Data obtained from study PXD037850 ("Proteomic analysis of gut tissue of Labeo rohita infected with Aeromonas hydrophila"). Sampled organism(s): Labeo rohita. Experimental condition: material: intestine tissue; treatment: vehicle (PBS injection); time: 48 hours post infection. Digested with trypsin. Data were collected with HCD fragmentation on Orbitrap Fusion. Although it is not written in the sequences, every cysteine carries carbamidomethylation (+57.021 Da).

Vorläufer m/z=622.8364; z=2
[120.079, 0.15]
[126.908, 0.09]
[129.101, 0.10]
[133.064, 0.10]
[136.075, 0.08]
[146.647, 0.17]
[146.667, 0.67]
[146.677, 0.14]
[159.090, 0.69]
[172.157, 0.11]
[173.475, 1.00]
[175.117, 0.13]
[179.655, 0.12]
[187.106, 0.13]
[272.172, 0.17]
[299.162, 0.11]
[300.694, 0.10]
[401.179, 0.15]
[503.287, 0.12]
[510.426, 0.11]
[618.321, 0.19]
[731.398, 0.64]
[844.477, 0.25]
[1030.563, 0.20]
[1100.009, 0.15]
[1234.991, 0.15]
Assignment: DVWIIDLSQR 0.99
Modified residues: none | Elemental formula: C56H89N15O17 | Precursor error: +1.7 ppm | Cleavages seen: 6 of 9 | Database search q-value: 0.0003 | Precursor neutral mass: 1243.658 Da | Order not fixed by the main ion series: D1-V2, L7-Q9
Ion assignments: immonium W at 159.090, y6 at 731.398, y7 at 844.477, y8 at 1030.563, y5 at 618.321, b3 at 401.179, y1 at 175.117, a2 at 187.106, y4 at 503.287